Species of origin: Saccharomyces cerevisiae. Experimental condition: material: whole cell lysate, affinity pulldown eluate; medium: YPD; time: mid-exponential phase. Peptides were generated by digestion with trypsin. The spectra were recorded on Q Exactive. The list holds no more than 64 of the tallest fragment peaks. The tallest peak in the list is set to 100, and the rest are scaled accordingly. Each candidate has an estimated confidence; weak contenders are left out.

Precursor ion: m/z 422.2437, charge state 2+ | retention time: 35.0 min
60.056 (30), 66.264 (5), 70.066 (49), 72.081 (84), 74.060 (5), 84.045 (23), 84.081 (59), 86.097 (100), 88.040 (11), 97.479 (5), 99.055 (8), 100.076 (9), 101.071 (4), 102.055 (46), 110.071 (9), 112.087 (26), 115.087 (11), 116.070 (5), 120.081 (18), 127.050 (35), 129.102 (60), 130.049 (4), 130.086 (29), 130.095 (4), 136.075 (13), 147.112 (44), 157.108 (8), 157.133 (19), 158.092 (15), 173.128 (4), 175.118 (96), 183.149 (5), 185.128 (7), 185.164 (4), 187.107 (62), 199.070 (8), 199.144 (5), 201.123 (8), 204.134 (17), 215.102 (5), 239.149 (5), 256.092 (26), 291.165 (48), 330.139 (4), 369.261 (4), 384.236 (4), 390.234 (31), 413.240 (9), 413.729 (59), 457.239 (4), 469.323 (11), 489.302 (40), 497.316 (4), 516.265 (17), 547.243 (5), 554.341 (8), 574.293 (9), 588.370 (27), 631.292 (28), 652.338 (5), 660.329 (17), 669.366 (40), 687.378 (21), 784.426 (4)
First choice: RLNIGDR (0.99)
Modifications: none; Elemental formula: C34H62N14O11; Theoretical neutral mass: 842.4722 Da; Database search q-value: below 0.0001; Protein match: RNA-binding protein MRN1 (MRN1, Q08925); Residues the ladder does not order: none
Assigned peaks:
60.056 30 n/a
66.264 5 n/a
70.066 49 n/a
72.081 84 n/a
74.060 5 n/a
84.045 23 n/a
84.081 59 n/a
86.097 100 imm. L/I
88.040 11 imm. D
97.479 5 n/a
99.055 8 n/a
100.076 9 n/a
101.071 4 n/a
102.055 46 n/a
110.071 9 n/a
112.087 26 imm. R-NH3
115.087 11 n/a
116.070 5 n/a
120.081 18 n/a
127.050 35 n/a
129.102 60 n/a
130.049 4 n/a
130.086 29 n/a
130.095 4 n/a
136.075 13 n/a
147.112 44 n/a
157.108 8 y1-H2O
157.133 19 n/a
158.092 15 y1-NH3
173.128 4 n/a
175.118 96 y1
183.149 5 n/a
185.128 7 n/a
185.164 4 n/a
187.107 62 n/a
199.070 8 n/a
199.144 5 n/a
201.123 8 n/a
204.134 17 n/a
215.102 5 n/a
239.149 5 n/a
256.092 26 n/a
291.165 48 n/a
330.139 4 y3-NH3
369.261 4 n/a
384.236 4 b3
390.234 31 n/a
413.240 9 p-H2O^2
413.729 59 p-NH3^2
457.239 4 n/a
469.323 11 a4
489.302 40 n/a
497.316 4 b4
516.265 17 n/a
547.243 5 n/a
554.341 8 b5
574.293 9 y5
588.370 27 n/a
631.292 28 n/a
652.338 5 b6-NH3
660.329 17 n/a
669.366 40 b6
687.378 21 y6
784.426 4 n/a